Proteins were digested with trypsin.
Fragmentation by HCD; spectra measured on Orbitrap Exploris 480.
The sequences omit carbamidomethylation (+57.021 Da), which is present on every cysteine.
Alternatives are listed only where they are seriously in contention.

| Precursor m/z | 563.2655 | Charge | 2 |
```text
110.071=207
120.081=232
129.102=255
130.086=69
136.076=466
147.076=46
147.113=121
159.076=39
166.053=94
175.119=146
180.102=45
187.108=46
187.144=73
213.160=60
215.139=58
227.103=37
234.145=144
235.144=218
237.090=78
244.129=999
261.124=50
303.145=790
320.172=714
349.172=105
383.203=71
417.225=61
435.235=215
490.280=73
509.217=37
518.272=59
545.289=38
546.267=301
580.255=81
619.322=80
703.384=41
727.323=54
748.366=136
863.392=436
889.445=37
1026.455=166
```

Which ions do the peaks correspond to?
136.076  immonium Y
175.119  y1
235.144  a2
490.280  y4
619.322  y5
748.366  y6
863.392  y7
1026.455  y8

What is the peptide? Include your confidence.
  VYDEEMALR - near certain

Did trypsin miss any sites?
No site was missed.